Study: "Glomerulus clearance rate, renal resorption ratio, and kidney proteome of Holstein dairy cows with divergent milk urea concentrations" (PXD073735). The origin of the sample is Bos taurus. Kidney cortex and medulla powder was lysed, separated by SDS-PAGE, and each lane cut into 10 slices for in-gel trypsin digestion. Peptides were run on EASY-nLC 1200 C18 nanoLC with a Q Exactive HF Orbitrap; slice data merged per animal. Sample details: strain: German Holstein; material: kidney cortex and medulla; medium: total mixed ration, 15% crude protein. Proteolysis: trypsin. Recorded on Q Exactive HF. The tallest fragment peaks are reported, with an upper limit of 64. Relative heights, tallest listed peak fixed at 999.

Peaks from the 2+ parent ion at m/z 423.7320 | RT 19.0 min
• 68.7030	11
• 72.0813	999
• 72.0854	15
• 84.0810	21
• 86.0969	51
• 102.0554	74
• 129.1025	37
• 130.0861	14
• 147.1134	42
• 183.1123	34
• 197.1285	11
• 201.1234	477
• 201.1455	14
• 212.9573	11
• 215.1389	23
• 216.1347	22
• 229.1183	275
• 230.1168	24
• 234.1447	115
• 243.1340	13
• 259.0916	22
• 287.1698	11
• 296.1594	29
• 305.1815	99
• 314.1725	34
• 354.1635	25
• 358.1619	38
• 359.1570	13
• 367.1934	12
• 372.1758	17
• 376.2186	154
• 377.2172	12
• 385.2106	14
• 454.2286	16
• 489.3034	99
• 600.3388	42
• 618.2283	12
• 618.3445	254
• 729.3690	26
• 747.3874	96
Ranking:
1. VEEIAASK | 0.99
Modified residues: none
Molecular formula: C36H63N9O14
Theoretical neutral mass: 845.4494 Da
Precursor mass error: -0.0 ppm
Explained intensity: 94%
Backbone bonds with an ion: 7 of 7
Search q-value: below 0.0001
Measured neutral mass: 845.449 Da
Order not fixed by the main ion series: none
Assignments:
  147.11 y1 +K
  234.14 y2 +S
  305.18 y3 +A
  376.22 y4 +A
  489.30 y5 +I
  618.34 y6 +E
  747.39 y7 +E
  229.12 b2 +VE
  358.16 b3 +E
  129.10 y1-H2O
  130.09 y1-NH3
  216.13 y2-H2O
  287.17 y3-H2O
  600.34 y6-H2O
  201.12 a2
  215.14 int. EI-CO
  243.13 int. EI
  259.09 int. EE
  296.16 int. EIA-H2O
  314.17 int. EIA
  354.16 int. EEI-H2O
  372.18 int. EEI
  385.21 int. EIAA
  72.08 V immonium
  84.08 K-NH3 immonium
  86.10 L/I immonium
  102.06 E immonium